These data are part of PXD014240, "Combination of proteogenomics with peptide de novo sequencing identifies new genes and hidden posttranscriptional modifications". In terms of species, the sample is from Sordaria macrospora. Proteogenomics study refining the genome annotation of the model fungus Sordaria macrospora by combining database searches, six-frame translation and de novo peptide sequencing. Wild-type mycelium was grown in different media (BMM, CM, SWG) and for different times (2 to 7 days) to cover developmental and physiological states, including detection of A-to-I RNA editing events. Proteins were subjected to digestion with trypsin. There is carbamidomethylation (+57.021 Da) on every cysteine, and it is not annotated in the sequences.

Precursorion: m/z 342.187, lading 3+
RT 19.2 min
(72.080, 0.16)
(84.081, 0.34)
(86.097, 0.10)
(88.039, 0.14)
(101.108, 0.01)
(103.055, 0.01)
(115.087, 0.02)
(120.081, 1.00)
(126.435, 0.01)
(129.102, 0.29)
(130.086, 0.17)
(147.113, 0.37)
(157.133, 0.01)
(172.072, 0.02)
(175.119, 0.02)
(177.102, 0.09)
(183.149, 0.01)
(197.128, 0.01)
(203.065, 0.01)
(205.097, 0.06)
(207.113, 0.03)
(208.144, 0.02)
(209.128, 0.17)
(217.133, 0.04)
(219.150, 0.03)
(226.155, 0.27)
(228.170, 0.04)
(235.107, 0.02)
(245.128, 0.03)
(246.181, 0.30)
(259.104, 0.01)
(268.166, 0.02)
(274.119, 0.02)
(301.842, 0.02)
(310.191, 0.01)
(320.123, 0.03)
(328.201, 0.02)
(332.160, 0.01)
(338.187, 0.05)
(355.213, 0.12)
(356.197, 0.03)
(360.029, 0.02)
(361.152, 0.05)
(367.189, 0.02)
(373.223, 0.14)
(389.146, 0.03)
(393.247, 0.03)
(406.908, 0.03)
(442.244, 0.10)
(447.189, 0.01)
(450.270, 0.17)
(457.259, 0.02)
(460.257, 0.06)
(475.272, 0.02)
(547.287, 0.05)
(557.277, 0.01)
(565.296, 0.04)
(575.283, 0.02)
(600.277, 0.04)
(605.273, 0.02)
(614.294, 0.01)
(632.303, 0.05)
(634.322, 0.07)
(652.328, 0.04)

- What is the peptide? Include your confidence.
  KPFSN(deam)GFVK [confident, 99%]

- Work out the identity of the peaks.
  72.080,immonium V
84.081,immonium K-NH3
101.108,a1
120.081,immonium F
129.102,y1-H2O
130.086,y1-NH3
147.113,y1
177.102,int. GF-CO
197.128,y3++
203.065,int. SN(deam)
205.097,int. GF
207.113,int. FS-CO
208.144,b2-H2O
209.128,b2-NH3
217.133,int. PF-CO
226.155,b2
228.170,y2-H2O
235.107,int. FS
245.128,int. PF
246.181,y2
320.123,int. N(deam)GF
332.160,int. PFS
355.213,b3-H2O
356.197,b3-NH3
373.223,b3
393.247,y3
442.244,b4-H2O
447.189,int. PFSN(deam)
450.270,y4
460.257,b4
547.287,a5
557.277,b5-H2O
565.296,y5
575.283,b5
614.294,b6-H2O
632.303,b6
634.322,y6-H2O
652.328,y6

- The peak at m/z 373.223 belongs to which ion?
  m/z 373.223 is assigned as b3, that is, the first 3 residues (KPF), charge 1+.

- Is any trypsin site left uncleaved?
  Zero missed sites.